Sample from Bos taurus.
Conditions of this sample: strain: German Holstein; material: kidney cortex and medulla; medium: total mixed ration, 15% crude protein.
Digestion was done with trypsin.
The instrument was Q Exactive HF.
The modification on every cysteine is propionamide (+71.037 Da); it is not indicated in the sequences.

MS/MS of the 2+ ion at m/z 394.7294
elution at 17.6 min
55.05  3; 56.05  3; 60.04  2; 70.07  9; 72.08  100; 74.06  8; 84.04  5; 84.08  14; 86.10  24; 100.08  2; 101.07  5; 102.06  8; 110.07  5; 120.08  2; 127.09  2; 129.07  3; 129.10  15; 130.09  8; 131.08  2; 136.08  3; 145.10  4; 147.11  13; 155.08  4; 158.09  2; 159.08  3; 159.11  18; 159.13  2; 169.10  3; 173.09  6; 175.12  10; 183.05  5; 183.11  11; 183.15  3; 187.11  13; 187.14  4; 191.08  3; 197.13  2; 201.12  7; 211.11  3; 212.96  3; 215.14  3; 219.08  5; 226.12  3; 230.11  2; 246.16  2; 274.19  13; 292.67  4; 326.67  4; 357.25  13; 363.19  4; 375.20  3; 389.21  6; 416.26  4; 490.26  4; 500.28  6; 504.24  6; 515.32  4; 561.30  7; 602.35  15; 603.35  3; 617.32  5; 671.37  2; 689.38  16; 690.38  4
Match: VSSGTPIK (0.99)
Modified residues: none
Molecular formula: C34H61N9O12
Monoisotopic mass: 787.4440 Da
Precursor error: +0.4 ppm
Neutral mass: 787.444 Da
Peaks accounted for: y1 = 147.11 | y3 = 357.25 | y5 = 515.32 | y6 = 602.35 | y7 = 689.38 | b2 = 187.11 | y1-H2O = 129.10 | y1-NH3 = 130.09 | y6-H2O^2 = 292.67 | y7-H2O = 671.37 | b2-H2O = 169.10 | a2 = 159.11 | internal GT-CO = 131.08 | internal GT = 159.08 | Imm-S = 60.04 | Imm-P = 70.07 | Imm-V = 72.08 | Imm-T = 74.06 | Imm-K-NH3 = 84.08 | Imm-L/I = 86.10